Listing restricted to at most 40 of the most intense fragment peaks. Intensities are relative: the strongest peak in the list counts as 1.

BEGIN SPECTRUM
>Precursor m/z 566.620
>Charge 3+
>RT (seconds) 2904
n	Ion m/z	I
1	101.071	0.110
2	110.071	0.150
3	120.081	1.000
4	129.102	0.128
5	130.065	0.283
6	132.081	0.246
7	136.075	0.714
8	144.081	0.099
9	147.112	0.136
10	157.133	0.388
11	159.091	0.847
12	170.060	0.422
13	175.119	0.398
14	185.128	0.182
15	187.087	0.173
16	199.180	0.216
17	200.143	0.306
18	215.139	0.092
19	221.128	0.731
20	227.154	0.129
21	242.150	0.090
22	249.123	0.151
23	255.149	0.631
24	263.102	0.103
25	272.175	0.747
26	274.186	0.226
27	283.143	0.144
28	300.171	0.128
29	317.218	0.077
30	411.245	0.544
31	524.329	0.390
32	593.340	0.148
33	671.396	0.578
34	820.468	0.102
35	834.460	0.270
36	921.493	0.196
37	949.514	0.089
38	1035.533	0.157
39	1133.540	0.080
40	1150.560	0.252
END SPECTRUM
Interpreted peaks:
  120.081 imm F
  159.091 imm W
  272.175 a2+
  221.128 TF-CO internal
  136.075 imm Y
  671.396 y5+
  411.245 y3+
  175.119 y1+
  524.329 y4+
  834.460 y6+
  1150.560 y9+
  274.186 y2+
  921.493 y7+
  1035.533 y8+
  249.123 TF internal
  110.071 imm H
  300.171 b2+
  263.102 FD internal
  215.139 LT internal
  1133.540 y9-NH3+
Putative peptide: WLTFDNSYFIHVR (99%)
Mods: none
Chemical formula: C82H112N20O20
Calculated mass: 1696.8362 Da
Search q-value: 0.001
Protein match: Plant heme peroxidase family profile domain-containing protein (PCOR1329_LOCUS55772, A0ABN9VD02)
Position in protein: 193-205
Specificity: one end was not made by the enzyme

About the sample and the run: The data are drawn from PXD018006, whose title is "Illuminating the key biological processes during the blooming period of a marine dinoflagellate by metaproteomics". The analysed material came from Prorocentrum donghaiense. Recorded for this sample: material: cells (field phytoplankton); setting: coastal sea, dinoflagellate bloom area; extract: tryptic peptides, high-pH reversed-phase fraction. enzyme=trypsin. Measured on Q Exactive HF (HCD).